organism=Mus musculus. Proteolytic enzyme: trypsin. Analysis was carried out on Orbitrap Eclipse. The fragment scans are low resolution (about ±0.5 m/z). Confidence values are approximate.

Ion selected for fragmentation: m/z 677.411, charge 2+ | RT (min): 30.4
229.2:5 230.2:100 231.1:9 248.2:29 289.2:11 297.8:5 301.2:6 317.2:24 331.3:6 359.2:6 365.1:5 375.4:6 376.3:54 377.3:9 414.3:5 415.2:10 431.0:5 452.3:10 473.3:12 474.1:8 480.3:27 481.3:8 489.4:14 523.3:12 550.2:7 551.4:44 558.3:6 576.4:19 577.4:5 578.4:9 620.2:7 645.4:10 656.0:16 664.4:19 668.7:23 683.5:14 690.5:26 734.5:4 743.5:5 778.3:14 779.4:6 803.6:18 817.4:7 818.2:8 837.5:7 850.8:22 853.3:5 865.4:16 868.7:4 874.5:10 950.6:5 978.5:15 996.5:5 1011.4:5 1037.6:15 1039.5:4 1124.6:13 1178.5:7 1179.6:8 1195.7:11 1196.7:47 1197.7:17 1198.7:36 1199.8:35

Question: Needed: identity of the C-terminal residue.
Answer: K (lysine).

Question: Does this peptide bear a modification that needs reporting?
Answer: Yes. Present: a TMT 6/10/11-plex tag on the N-terminus and a TMT 6/10/11-plex tag on K8.

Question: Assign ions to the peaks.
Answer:
376.3	y1
551.4	b3
480.3	b2
690.5	y4
317.2	b1
668.7	parent-H2O²⁺
576.4	y3
664.4	b4
803.6	y5
865.4	b6
1037.6	y7
978.5	b7
489.4	y2
778.3	b5
523.3	a3
289.2	a1
452.3	a2
874.5	y6
377.3	y1 M+1
481.3	b2 M+1
837.5	a6
359.2	y1-NH3
558.3	y3-H2O
779.4	b5 M+1
577.4	y3 M+1
950.6	a7

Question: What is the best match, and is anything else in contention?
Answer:
1. [TMT6plex]-SYAINSIK[TMT6plex] (confidence 99%)

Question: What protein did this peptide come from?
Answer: Prostacyclin synthase (Ptgis, O35074), residues 446 to 453.

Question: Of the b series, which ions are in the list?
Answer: b1, b2, b3, b4, b5, b6 and b7.